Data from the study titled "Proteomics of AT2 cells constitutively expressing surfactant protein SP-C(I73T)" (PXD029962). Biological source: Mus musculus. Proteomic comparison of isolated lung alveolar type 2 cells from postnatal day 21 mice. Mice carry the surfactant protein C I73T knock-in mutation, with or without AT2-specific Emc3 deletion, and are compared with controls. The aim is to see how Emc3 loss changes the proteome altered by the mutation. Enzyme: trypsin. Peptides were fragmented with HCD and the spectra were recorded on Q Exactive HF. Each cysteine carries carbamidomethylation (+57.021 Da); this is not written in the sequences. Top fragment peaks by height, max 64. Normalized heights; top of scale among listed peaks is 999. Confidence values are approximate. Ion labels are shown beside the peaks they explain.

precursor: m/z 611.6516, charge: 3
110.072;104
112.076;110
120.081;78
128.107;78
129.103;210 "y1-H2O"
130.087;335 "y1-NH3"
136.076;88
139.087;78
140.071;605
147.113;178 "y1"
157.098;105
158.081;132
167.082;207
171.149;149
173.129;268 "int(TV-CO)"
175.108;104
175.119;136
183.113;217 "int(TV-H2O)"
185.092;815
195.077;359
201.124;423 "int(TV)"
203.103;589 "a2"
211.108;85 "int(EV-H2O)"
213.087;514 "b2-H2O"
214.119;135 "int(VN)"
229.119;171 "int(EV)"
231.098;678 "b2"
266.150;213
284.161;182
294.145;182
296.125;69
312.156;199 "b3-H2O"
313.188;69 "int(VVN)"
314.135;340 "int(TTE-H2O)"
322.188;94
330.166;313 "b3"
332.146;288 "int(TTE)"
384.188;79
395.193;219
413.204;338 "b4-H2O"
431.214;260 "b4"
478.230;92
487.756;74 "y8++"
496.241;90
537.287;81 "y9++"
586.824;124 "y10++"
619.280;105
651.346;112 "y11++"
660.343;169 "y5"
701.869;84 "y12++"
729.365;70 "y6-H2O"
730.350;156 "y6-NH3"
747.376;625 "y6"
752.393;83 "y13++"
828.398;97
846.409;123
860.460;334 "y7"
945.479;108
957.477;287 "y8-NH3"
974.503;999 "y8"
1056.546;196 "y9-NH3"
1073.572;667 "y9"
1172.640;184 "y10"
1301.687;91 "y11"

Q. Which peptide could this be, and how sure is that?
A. ETVTTEVVNLSNRNEK (prob. 99%)

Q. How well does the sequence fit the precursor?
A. Since the calculated m/z is 611.6498, the error works out to +2.9 ppm.

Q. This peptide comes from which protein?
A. Centrosomal protein of 135 kDa (Cep135, Q6P5D4), residues 299 to 314.

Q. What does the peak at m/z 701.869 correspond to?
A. The peak at m/z 701.869 is y12++: the last 12 residues (TEVVNLSNRNEK), charge 2+.

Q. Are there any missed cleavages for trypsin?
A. 1 left uncut: after R13.